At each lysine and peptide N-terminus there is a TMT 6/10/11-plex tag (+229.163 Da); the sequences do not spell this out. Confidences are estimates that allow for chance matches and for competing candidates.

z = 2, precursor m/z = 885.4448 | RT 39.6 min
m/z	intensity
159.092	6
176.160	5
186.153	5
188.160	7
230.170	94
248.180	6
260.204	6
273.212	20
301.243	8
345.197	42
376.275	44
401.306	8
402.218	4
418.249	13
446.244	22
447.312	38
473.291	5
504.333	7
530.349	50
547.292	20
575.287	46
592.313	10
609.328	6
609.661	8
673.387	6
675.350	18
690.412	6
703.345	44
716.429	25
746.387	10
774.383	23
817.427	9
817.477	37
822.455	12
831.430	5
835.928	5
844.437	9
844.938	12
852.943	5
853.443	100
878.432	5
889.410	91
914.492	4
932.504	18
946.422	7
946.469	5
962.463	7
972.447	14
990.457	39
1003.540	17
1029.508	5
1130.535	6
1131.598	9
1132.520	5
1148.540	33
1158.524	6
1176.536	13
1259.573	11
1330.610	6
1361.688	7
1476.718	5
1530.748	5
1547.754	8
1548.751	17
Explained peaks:
* 376.275 = y1
* 447.312 = y2
* 345.197 = b1
* 446.244 = b2
* 575.287 = b3
* 703.345 = b4
* 774.383 = b5
* 889.410 = b6
* 990.457 = b7
* 1176.536 = b8
* 530.349 = y3-CH4SO
* 716.429 = y4-CH4SO
* 817.477 = y5-CH4SO
* 932.504 = y6-CH4SO
* 1003.540 = y7-CH4SO
* 1131.598 = y8-CH4SO
* 1361.688 = y10-CH4SO
* 972.447 = b7-H2O
* 1158.524 = b8-H2O
* 1259.573 = b9-CH4SO
* 1330.610 = b10-CH4SO
* 418.249 = a2
* 547.292 = a3
* 675.350 = a4
* 746.387 = a5
* 962.463 = a7
* 1148.540 = a8
* 853.443 = prec-CH4SO++
* 159.092 = imm. W
* 230.170 = whole tag
Match: DTEQADTWM[Oxidation]AK
Probability: 99%
Also possible: -
PTMs: oxidation on M9 | Elemental formula: C70[13C]8H122N16[15N]2O26S | Error: +2.4 ppm | Backbone bonds with an ion: 10 of 10 | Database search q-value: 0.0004 | Observed mass: 1768.875 Da

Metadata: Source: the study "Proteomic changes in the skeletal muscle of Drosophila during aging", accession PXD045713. The sample was obtained from Drosophila melanogaster. Sample conditions: run type: fraction series; strain: w1118; material: thorax (skeletal muscle), male; mixed conditions: age 1 week and 8 weeks; fraction: 8. The sample was digested using trypsin. Which instrument and fragmentation? Orbitrap Fusion and HCD.